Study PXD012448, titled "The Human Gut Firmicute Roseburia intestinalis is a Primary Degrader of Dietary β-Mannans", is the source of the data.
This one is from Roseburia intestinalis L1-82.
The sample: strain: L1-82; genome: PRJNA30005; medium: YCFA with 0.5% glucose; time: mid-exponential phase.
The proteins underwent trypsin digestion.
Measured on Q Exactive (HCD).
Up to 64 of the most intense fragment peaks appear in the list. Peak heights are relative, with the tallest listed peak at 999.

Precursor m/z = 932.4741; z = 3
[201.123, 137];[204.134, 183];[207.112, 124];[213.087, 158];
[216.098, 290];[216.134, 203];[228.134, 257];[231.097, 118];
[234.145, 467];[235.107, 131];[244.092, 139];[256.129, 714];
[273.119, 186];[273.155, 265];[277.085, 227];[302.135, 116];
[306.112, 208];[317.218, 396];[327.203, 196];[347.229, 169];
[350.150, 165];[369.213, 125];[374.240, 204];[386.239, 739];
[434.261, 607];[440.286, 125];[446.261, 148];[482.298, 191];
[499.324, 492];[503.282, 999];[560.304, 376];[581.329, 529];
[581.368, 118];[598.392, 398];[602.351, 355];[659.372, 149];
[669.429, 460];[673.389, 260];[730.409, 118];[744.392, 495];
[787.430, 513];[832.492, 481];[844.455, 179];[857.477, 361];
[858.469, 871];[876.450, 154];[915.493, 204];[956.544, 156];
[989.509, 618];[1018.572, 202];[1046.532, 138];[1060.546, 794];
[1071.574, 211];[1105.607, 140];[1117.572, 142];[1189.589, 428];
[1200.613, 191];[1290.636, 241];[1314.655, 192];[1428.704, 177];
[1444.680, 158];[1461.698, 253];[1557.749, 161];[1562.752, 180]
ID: [Carbamidomethyl]-SKIIVAYWSQTGNTEAMANAVGEGIK [65%]; SK[Carbamidomethyl]IIVAYWSQTGNTEAMANAVGEGIK [5%]
Assigned peaks for the leading candidate:
[201.123, 137] <?>;[204.134, 183] <?>;[207.112, 124] <int AY-CO>;[213.087, 158] <int TE-H2O>;
[216.098, 290] <int SQ>;[216.134, 203] <?>;[228.134, 257] <int AVG>;[231.097, 118] <int TE>;
[234.145, 467] <?>;[235.107, 131] <int AY>;[244.092, 139] <int GEG>;[256.129, 714] <b2-NH3>;
[273.119, 186] <int TGN>;[273.155, 265] <b2>;[277.085, 227] <?>;[302.135, 116] <int TEA>;
[306.112, 208] <?>;[317.218, 396] <y3>;[327.203, 196] <?>;[347.229, 169] <?>;
[350.150, 165] <int YW>;[369.213, 125] <b3-NH3>;[374.240, 204] <?>;[386.239, 739] <b3>;
[434.261, 607] <?>;[440.286, 125] <?>;[446.261, 148] <y4>;[482.298, 191] <b4-NH3>;
[499.324, 492] <b4>;[503.282, 999] <y5>;[560.304, 376] <?>;[581.329, 529] <?>;
[581.368, 118] <b5-NH3>;[598.392, 398] <b5>;[602.351, 355] <y6>;[659.372, 149] <?>;
[669.429, 460] <b6>;[673.389, 260] <y7>;[730.409, 118] <?>;[744.392, 495] <b13-H2O++>;
[787.430, 513] <y8>;[832.492, 481] <b7>;[844.455, 179] <?>;[857.477, 361] <?>;
[858.469, 871] <y9>;[876.450, 154] <?>;[915.493, 204] <?>;[956.544, 156] <?>;
[989.509, 618] <y10>;[1018.572, 202] <b8>;[1046.532, 138] <?>;[1060.546, 794] <y11>;
[1071.574, 211] <?>;[1105.607, 140] <b9>;[1117.572, 142] <?>;[1189.589, 428] <y12>;
[1200.613, 191] <?>;[1290.636, 241] <y13>;[1314.655, 192] <?>;[1428.704, 177] <?>;
[1444.680, 158] <y15-NH3>;[1461.698, 253] <y15>;[1557.749, 161] <?>;[1562.752, 180] <y16>